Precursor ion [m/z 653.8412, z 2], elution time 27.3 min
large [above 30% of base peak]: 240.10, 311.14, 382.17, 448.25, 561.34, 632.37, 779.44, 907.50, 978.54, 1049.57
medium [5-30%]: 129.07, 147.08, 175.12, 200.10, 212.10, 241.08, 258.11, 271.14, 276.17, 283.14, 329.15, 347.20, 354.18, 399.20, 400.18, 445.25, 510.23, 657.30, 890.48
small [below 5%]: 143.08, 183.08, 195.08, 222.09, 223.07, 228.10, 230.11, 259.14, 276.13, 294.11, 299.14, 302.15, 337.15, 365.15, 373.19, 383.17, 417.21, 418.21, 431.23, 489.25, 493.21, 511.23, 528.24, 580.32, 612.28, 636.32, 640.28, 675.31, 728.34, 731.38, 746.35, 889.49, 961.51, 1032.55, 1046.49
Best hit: EQAAQFAITATR
Certainty: confident, 99%
Calculated monoisotopic mass: 1305.6677 Da; Matched intensity: 90%; Bonds covered: 10 of 11; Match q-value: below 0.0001
Interpreted peaks:
779.44	y7
311.14	b3-H2O
1049.57	y10
907.50	y8
632.37	y6
240.10	b2-H2O
978.54	y9
448.25	y4
561.34	y5
382.17	b4-H2O
258.11	b2
329.15	b3
657.30	b6-H2O
890.48	y8-NH3
510.23	b5-H2O
347.20	y3
271.14	internal QAA
445.25	y8-H2O++
241.08	b2-NH3
200.10	internal QA
399.20	internal QAAQ
175.12	y1
276.17	y2
400.18	b4
961.51	y9-NH3
580.32	y11-H2O++
143.08	internal AA
1032.55	y10-NH3
889.49	y8-H2O
728.34	b7-H2O
418.21	internal AAQF
528.24	b5
230.11	a2
276.13	internal QF
675.31	b6
259.14	y2-NH3
431.23	y4-NH3
746.35	b7

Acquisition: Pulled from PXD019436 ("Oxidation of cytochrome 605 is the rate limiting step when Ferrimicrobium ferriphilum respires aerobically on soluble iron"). Taxonomy: Ferrimicrobium acidiphilum DSM 19497. Digested with trypsin. Fragmentation by HCD; spectra measured on Orbitrap Fusion.